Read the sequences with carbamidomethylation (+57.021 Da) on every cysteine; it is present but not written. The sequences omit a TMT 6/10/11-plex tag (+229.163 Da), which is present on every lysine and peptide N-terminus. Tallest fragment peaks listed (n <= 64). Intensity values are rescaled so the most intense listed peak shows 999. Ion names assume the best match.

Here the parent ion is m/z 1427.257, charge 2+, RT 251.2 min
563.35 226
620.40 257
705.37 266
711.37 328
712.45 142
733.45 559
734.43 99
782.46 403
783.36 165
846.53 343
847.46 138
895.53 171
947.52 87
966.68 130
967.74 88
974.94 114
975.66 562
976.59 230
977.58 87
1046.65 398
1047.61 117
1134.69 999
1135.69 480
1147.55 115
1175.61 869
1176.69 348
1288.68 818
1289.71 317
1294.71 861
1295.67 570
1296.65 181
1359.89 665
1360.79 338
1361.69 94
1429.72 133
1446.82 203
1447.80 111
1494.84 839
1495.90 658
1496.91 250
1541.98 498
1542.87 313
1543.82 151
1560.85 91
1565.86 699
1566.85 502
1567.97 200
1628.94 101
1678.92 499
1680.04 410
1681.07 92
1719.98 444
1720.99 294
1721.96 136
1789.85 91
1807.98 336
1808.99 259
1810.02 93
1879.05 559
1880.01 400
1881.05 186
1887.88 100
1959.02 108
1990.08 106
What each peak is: 711.37 is y5; 782.46 is y6; 895.53 is y7; 966.68 is y8; 1134.69 is y10; 1294.71 is y11; 1494.84 is y13; 1565.86 is y14; 1678.92 is y15; 1807.98 is y16; 1879.05 is y17; 563.35 is b3; 620.40 is b4; 733.45 is b5; 846.53 is b6; 975.66 is b7; 1046.65 is b8; 1175.61 is b9; 1288.68 is b10; 1359.89 is b11; 1446.82 is b12; 1719.98 is b14; 1887.88 is b16; 1959.02 is b17; 1990.08 is y18-18; 705.37 is a5; 947.52 is a7; 712.45 is y5 isotope; 734.43 is b5 isotope; 783.36 is y6 isotope; 847.46 is b6 isotope; 967.74 is y8 isotope; 976.59 is b7 isotope; 1047.61 is b8 isotope; 1135.69 is y10 isotope; 1176.69 is b9 isotope; 1289.71 is b10 isotope; 1295.67 is y11 isotope; 1360.79 is b11 isotope; 1447.80 is b12 isotope; 1495.90 is y13 isotope; 1566.85 is y14 isotope; 1680.04 is y15 isotope; 1720.99 is b14 isotope; 1808.99 is y16 isotope; 1880.01 is y17 isotope
Matches:
  FGEGLLEAELASLCPAAIAPYYLR | confident, 99%
Modified residues: only the fixed ones | Intensity explained: 86% | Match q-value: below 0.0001 | Protein's organism: Mus musculus | Precursor neutral mass: 2852.499 Da

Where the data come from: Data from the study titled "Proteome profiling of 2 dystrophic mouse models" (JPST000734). This sample is of Mus musculus origin. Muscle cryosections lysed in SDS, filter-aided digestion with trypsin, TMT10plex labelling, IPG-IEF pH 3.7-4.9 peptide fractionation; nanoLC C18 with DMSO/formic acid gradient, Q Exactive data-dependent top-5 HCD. Experimental condition: strain: C57BL/6 background; material: tibialis anterior muscle; health: mixed: healthy and Duchenne muscular dystrophy models; time: 16 weeks of age; multiplexed genotypes: wild type, mdx, mdx52 (3 mice each). Protease used: trypsin. Acquired on Q Exactive with CID. Fragment tolerance: 0.5 m/z.